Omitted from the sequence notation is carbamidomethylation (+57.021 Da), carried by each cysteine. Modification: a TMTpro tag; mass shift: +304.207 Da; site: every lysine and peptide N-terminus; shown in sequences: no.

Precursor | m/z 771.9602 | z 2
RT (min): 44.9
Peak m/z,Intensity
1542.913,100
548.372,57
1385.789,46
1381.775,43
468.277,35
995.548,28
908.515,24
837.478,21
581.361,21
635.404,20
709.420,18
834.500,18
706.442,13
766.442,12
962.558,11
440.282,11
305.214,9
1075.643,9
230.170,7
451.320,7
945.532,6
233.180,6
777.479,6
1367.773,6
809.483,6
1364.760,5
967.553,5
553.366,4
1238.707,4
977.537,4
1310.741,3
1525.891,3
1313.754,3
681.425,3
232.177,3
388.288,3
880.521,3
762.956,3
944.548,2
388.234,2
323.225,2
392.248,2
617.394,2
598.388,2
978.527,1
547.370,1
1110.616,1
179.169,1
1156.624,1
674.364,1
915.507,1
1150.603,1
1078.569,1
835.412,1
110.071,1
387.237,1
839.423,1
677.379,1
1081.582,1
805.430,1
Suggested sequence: YIQGAASPK
ID confidence: confident
Next best: none
Mods: only the fixed ones | Chemical formula: C58[13C]14H117N13[15N]4O19 | Theoretical neutral mass: 1541.9063 Da | Mass error: -0.3 ppm | Bond coverage: 8 of 8 | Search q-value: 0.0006 | Protein: Voltage-dependent calcium channel subunit alpha-2/delta-1 (Cacna2d1, P54290) | Location: 243-251 | Specificity: one end was not made by the enzyme
Fragment assignments: 305.21 is intact tag; 440.28 is a1; 451.32 is y1; 468.28 is b1; 548.37 is y2; 553.37 is a2; 581.36 is b2; 617.39 is y3-H2O; 635.40 is y3; 681.43 is a3; 706.44 is y4; 709.42 is b3; 762.96 is prec-H2O++; 766.44 is b4; 777.48 is y5; 809.48 is a5; 834.50 is y6; 837.48 is b5; 880.52 is a6; 908.52 is b6; 944.55 is y7-H2O; 945.53 is y7-NH3; 962.56 is y7; 967.55 is a7; 977.54 is b7-H2O; 978.53 is b7-NH3; 995.55 is b7; 1075.64 is y8; 1542.91 is prec

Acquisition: Sample organism: Rattus norvegicus. Conditions of this sample: material: hippocampus; time: aged (70 weeks old at start); tmt mix: ethanol gavage and water gavage rats; fraction: 11. Enzyme used for proteolysis: trypsin. Analysis was carried out on Q Exactive HF.